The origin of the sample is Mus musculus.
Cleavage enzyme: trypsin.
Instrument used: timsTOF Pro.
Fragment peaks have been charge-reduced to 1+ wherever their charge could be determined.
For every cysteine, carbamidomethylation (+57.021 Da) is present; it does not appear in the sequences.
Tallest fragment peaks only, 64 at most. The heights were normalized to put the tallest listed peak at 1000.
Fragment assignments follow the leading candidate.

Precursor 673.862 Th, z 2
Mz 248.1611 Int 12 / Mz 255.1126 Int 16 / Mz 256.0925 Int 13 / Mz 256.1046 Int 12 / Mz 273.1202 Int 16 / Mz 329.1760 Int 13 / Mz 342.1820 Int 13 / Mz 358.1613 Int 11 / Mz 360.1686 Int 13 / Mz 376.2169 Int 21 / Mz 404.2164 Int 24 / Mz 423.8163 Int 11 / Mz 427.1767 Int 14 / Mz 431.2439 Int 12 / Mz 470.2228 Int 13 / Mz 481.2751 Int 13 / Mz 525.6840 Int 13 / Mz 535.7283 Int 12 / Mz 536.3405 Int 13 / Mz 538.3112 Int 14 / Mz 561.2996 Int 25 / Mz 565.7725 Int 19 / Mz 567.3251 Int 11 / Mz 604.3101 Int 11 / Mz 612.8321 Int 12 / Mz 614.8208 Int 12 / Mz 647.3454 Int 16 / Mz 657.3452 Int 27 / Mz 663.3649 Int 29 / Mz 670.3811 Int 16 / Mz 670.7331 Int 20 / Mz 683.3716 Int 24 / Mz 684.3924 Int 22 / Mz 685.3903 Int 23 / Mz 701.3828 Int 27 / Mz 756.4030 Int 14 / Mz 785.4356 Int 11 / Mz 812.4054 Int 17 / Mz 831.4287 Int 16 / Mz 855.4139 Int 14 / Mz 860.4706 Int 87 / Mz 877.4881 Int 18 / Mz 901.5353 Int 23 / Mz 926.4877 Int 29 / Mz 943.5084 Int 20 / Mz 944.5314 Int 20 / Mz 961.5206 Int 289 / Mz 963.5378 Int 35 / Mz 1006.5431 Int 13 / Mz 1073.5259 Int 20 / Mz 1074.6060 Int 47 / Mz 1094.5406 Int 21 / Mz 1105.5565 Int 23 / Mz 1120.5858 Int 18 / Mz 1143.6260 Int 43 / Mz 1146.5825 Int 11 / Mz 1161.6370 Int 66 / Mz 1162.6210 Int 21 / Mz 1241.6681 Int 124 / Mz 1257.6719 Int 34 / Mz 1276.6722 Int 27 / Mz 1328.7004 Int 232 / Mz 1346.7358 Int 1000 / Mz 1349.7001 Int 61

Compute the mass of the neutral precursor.
With 1.00728 as the proton mass, (m/z − 1.00728) × 2 = 1345.709 Da.

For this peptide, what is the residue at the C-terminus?
Lysine, symbol K.

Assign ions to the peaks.
404.22 y3 | 860.47 y6 | 961.52 y7 | 1074.61 y8 | 1161.64 y9 | 273.12 b3 | 701.38 b6 | 943.51 b8 | 1143.63 y9-18 | 1257.67 y10-18 | 255.11 b3-18 | 256.09 b3-17 | 470.22 b5-17 | 683.37 b6-18 | 926.49 b8-17

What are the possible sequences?
- ANSITK[hydroxyisobutyryl]ELQEK (high)

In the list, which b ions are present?
b3, b6 and b8.